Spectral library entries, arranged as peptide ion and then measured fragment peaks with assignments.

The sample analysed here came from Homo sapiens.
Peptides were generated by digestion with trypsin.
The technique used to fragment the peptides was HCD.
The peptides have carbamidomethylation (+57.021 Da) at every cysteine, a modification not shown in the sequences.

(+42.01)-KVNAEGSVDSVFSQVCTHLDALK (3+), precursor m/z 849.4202
[
• 120.08 = 1.000 (immonium F)
• 126.09 = 0.355
• 129.10 = 0.169 (y1-H2O)
• 130.09 = 0.208 (y1-NH3)
• 143.12 = 0.184 (a1)
• 147.11 = 0.427 (y1)
• 171.11 = 0.417 (b1)
• 260.20 = 0.173 (y2)
• 446.26 = 0.253 (y4)
• 471.73 = 0.270 (b9 2+)
• 479.24 = 0.175 (y8 2+)
• 506.24 = 0.176 (b10-H2O 2+)
• 515.24 = 0.260 (b10 2+)
• 555.76 = 0.262
• 559.34 = 0.238 (y5)
• 564.78 = 0.195 (b11 2+)
• 584.30 = 0.348 (b5)
• 636.33 = 0.256 (y11 2+)
• 696.40 = 0.384 (y6)
• 709.86 = 0.602 (y12 2+)
• 728.35 = 0.279 (b7)
• 797.44 = 0.264 (y7)
• 843.75 = 0.384 (precursor-NH3 3+)
• 942.45 = 0.349 (b9)
• 957.48 = 0.974 (y8)
• 981.98 = 0.206 (y18 2+)
• 1011.47 = 0.400 (b10-H2O)
• 1029.48 = 0.679 (b10)
• 1056.55 = 0.728 (y9)
• 1082.53 = 0.182
• 1109.01 = 0.198
• 1110.53 = 0.317 (b11-H2O)
• 1128.55 = 0.749 (b11)
• 1139.05 = 0.276 (y21 2+)
• 1139.54 = 0.481
• 1145.03 = 0.167
• 1184.60 = 0.336 (y10)
• 1271.64 = 0.825 (y11)
• 1275.61 = 0.187 (b12)
• 1418.71 = 0.839 (y12)
]
Confidence: very high

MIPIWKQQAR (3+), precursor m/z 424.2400
[
• 129.10 = 0.020
• 159.09 = 0.049 (immonium W)
• 172.12 = 0.202
• 175.12 = 0.032 (y1)
• 183.15 = 0.265 (IP-CO internal)
• 211.14 = 0.133 (IP internal)
• 217.14 = 0.745 (a2)
• 219.13 = 0.039
• 245.13 = 0.152 (b2)
• 246.16 = 0.018 (y2)
• 298.15 = 0.035
• 315.18 = 0.038 (WK internal)
• 315.69 = 0.019 (y5 2+)
• 337.19 = 0.019
• 337.53 = 0.022
• 342.87 = 0.438 (y8 3+)
• 343.20 = 0.670
• 370.73 = 0.024
• 374.21 = 0.030 (y3)
• 386.22 = 0.027
• 397.22 = 0.031 (PIW internal)
• 400.21 = 0.022 (y6-NH3 2+)
• 408.24 = 0.016
• 408.73 = 0.220 (y6 2+)
• 465.27 = 0.110 (y7 2+)
• 502.27 = 0.156 (y4)
• 505.28 = 0.028 (y8-NH3 2+)
• 513.80 = 0.803 (y8 2+)
• 514.30 = 1.000 (y8 2+ isotope)
• 525.32 = 0.020 (PIWK internal)
• 570.34 = 0.022 (y9 2+)
• 570.84 = 0.041
• 630.37 = 0.143 (y5)
• 799.43 = 0.015
• 816.45 = 0.271 (y6)
• 929.54 = 0.030 (y7)
]
Confidence: very high

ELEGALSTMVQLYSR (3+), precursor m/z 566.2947
[
• 129.07 = 0.056 (GA internal)
• 136.08 = 0.143 (immonium Y)
• 158.09 = 0.070 (y1-NH3)
• 175.12 = 0.178 (y1)
• 187.07 = 0.190 (EG internal)
• 197.13 = 0.413
• 203.12 = 0.063
• 215.14 = 0.223 (a2)
• 225.12 = 0.258 (b2-H2O)
• 228.14 = 0.124 (VQ internal)
• 243.14 = 0.080 (b2)
• 245.13 = 0.093 (y2-NH3)
• 249.16 = 0.056
• 258.11 = 0.085 (EGA internal)
• 262.15 = 0.359 (y2)
• 284.01 = 0.180
• 302.12 = 0.061
• 324.68 = 0.059 (y5-H2O 2+)
• 344.92 = 0.078
• 354.17 = 0.079 (b3-H2O)
• 408.19 = 0.083 (y3-NH3)
• 411.19 = 0.255 (b4-H2O)
• 425.22 = 0.790 (y3)
• 479.97 = 0.058
• 482.23 = 0.344 (b5-H2O)
• 500.24 = 0.079 (b5)
• 507.97 = 0.091
• 521.00 = 0.072
• 538.30 = 0.954 (y4)
• 595.31 = 0.160 (b6-H2O)
• 613.32 = 0.089 (b6)
• 648.35 = 0.136 (y5-H2O)
• 649.34 = 0.301 (y5-NH3)
• 666.36 = 1.000 (y5)
• 670.31 = 0.066
• 730.39 = 0.060
• 765.43 = 0.571 (y6)
• 896.46 = 0.128
• 997.53 = 0.069 (y8)
• 1048.54 = 0.067
]
Confidence: very high